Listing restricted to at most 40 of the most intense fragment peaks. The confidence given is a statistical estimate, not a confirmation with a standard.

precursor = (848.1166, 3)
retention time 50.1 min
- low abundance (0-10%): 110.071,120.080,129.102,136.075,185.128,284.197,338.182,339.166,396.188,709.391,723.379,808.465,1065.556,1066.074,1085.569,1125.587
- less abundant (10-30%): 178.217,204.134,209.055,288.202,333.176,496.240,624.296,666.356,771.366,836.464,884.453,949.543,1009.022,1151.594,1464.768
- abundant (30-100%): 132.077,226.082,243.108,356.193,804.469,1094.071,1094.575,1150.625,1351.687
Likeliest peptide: NQLGLSLQSHLPELQLFQYEGK, very high, 99%
Formula: C115H180N30O35
Backbone bonds with an ion: 13 of 21
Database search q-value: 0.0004
Neutral mass: 2541.328 Da
Residues the ladder does not order: N1-Q2, S6-H10, P12-E13, L14-Q15, G21-K22
Labelled peaks:
immonium H 110.071
immonium F 120.080
y1-H2O 129.102
immonium Y 136.075
y2 204.134
b2-NH3 226.082
b2 243.108
internal-LGL 284.197
y3 333.176
b3-H2O 338.182
b3-NH3 339.166
b3 356.193
b4-NH3 396.188
y4 496.240
y5 624.296
y6 771.366
b8-H2O 836.464
y7 884.453
y17 2+ 1009.022
y18 2+ 1065.556
y18 2+ isotope 1066.074
y19-NH3 2+ 1085.569
y19 2+ 1094.071
y19 2+ isotope 1094.575
y9 1125.587
y20 2+ 1150.625
y11 1351.687
y12 1464.768

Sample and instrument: The sample: run type: standard; material: synthetic tryptic peptide pool. Fragmentation: HCD; instrument: Orbitrap Fusion ETD. Material: synthetic peptides.